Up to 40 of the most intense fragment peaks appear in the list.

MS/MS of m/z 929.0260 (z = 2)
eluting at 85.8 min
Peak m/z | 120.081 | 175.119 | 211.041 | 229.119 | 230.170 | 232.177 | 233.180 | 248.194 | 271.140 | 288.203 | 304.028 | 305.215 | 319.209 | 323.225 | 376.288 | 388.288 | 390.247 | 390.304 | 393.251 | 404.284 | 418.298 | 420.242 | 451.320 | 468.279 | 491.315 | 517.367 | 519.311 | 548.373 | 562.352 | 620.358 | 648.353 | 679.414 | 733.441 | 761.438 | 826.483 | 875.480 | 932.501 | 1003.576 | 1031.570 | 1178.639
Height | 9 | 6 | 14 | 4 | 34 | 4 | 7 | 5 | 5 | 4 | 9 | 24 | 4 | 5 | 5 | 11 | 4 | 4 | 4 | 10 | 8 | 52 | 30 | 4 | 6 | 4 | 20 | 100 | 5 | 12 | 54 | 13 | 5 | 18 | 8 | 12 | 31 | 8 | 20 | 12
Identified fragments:
ion	m/z
y1+	451.320
y2+	548.373
y3+	679.414
y4+	826.483
b1+	420.242
b2+	519.311
b3+	648.353
b4+	761.438
b5+	875.480
b6+	932.501
b7+	1031.570
b8+	1178.639
a2+	491.315
a3+	620.358
a4+	733.441
a7+	1003.576
internal-VE	229.119
internal-NGV	271.140
imm F	120.081
whole tag	305.215
Sequences that fit:
#1 (tmtpro)-DVEINGVFMPK(tmtpro) [99%]
Modifications: a TMTpro tag on the N-terminus and a TMTpro tag on K11
Formula: C72[13C]14H139N15[15N]4O23S
Monoisotopic mass: 1856.0363 Da
Mass error: +0.6 ppm
Intensity explained: 75%
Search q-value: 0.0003
Stretches of unproven order: none

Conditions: Organism: Rattus norvegicus. The peptides result from digestion with trypsin. Setup: Q Exactive HF, HCD.